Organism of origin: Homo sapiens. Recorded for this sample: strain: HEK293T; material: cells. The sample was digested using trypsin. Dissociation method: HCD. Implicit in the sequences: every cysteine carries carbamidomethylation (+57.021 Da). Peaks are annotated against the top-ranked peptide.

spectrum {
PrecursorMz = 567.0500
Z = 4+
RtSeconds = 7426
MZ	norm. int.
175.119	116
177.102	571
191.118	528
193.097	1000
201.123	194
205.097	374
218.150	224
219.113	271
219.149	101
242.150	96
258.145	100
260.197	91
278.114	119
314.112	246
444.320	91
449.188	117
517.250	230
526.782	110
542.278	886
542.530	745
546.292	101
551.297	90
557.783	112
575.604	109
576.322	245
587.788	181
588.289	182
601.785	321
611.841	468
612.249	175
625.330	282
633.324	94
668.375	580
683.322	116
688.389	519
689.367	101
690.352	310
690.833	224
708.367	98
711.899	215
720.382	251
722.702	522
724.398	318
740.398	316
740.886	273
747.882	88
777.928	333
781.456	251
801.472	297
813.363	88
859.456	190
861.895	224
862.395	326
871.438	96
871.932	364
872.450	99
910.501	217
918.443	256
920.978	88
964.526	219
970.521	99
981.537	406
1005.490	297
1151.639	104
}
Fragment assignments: y2 (218.150), y4 (444.320), y6 (688.389), y7 (801.472), y8 (964.526), y9++ (551.297), y13++ (777.928), y14++ (859.456), y17+++ (690.352), y18+++ (722.702), y18++++ (542.278), y2-NH3 (201.123), y18++++ isotope (542.530)
Candidates, best first: {"VPGFM(+15.99)YPVKEHYLEDILAK": "99%"}
PTMs: oxidation on M5
Calculated mass: 2264.1551 Da
Precursor mass error: +7.0 ppm
Bonds covered: 10 of 18
Protein match: ATP-dependent RNA helicase DHX30 (DHX30, Q7L2E3)
Location: 611-629
Species: Homo sapiens
Observed mass: 2264.171 Da
Order not shown by the fragments: G3-M5, P7-E10, E14-D15, A18-K19